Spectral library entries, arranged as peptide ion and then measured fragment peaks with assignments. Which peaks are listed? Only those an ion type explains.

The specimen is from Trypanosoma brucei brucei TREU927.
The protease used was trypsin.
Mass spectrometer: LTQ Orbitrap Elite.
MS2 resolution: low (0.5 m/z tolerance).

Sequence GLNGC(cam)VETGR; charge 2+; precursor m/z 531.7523
523.04 [1.000] [p-H2O++]
446.80 [0.792] [y8++]
778.36 [0.268] [y7]
462.22 [0.263] [y4]
561.28 [0.257] [y5]
333.22 [0.253] [y3]
523.72 [0.180] [p-NH3++]
892.45 [0.179] [y8]
721.44 [0.119] [y6]
779.42 [0.090] [y7 13C]
730.35 [0.085] [b7]
232.15 [0.082] [y2]
463.18 [0.079] [y4 13C]
893.51 [0.078] [y8 13C]
584.33 [0.059] [b6-NH3]
722.37 [0.056] [y6 13C]
285.14 [0.051] [b3]
502.22 [0.050] [b5]
171.17 [0.047] [b2]
562.43 [0.042] [y5 13C]
175.17 [0.041] [y1]
601.36 [0.040] [b6]
875.42 [0.040] [y8-NH3]
731.42 [0.033] [b7 13C]
342.25 [0.033] [b4]
876.40 [0.028] [y8-NH3 13C]
325.10 [0.026] [b4-NH3]
How sure: very strong, 99%

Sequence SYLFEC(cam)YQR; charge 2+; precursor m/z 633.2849
902.48 [1.000] [y6]
755.37 [0.714] [y5]
508.42 [0.703] [y7++]
251.13 [0.567] [b2]
624.55 [0.521] [p-H2O++]
223.13 [0.471] [a2]
626.34 [0.430] [y4]
364.17 [0.426] [b3]
1015.56 [0.413] [y7]
903.44 [0.377] [y6 13C]
466.39 [0.211] [y3]
1016.60 [0.203] [y7 13C]
511.30 [0.194] [b4]
756.36 [0.192] [y5 13C]
303.22 [0.117] [y2]
1091.63 [0.108] [b8]
800.35 [0.084] [b6]
365.30 [0.073] [b3 13C]
589.90 [0.071] [y8++]
483.41 [0.064] [a4]
1092.62 [0.057] [b8 13C]
467.31 [0.056] [y3 13C]
346.28 [0.049] [b3-H2O]
493.36 [0.045] [b4-H2O]
963.36 [0.043] [b7]
512.19 [0.040] [b4 13C]
233.08 [0.039] [b2-H2O]
How sure: very strong, 99%

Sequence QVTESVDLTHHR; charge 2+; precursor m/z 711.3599
702.74 [1.000] [p-H2O++]
663.37 [0.078] [y5]
598.04 [0.067] [y10++]
550.40 [0.056] [y4]
778.46 [0.055] [y6]
1194.75 [0.038] [y10]
449.25 [0.031] [y3]
664.44 [0.029] [y5 13C]
779.55 [0.025] [y6 13C]
964.64 [0.024] [y8]
1195.73 [0.018] [y10 13C]
965.65 [0.017] [y8 13C]
551.43 [0.016] [y4 13C]
How sure: very strong, 99%